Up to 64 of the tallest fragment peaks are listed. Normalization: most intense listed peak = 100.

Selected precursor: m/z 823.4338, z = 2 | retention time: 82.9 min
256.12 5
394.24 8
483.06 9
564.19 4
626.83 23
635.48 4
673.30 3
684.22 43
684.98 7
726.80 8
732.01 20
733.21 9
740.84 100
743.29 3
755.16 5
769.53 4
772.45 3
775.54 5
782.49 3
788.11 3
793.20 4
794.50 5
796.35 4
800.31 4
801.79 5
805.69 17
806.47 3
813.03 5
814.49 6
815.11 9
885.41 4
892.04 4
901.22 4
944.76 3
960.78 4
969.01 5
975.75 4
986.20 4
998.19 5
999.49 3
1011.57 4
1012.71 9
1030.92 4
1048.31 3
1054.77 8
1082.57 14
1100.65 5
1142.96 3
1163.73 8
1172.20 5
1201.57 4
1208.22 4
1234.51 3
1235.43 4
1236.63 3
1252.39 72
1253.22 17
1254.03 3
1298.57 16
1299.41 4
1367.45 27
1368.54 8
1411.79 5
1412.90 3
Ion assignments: 394.24 y3 +DIF, 564.19 y5 +GL, 1163.73 y11, 256.12 b3 +LAA, 483.06 b5 +LN, 796.35 b8 +PES, 1011.57 b10 +NT, 1082.57 b11 +A, 1252.39 b13 +GL, 1367.45 b14 +D, 1048.31 y10-H2O, 1234.51 b13-H2O, 1235.43 b13-NH3, 814.49 precursor-H2O²⁺, 1236.63 b13-NH3+i, 1253.22 b13+i, 1368.54 b14+i
Candidate peptides:
* LAALNPESNTAGLDIF - highly likely
Mods: none
Elemental formula: C73H116N18O25
Calculated mass: 1644.8359 Da
Share of listed intensity explained: 33%
Bond coverage: 7 of 15
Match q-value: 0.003
Organism: Homo sapiens
Termini: one end was not made by the enzyme
Order not shown by the fragments: L1-A3, L4-N5, P6-S8, N9-T10, G12-L13, I15-F16

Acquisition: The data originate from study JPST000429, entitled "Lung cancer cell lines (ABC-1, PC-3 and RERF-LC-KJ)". Species sampled: Homo sapiens. Experimental condition: strain: ABC-1; material: cells; health: lung adenocarcinoma. The peptides result from digestion with trypsin. These are CID spectra acquired on LTQ Orbitrap. Fragments were measured at unit resolution, so match them within 0.5 m/z.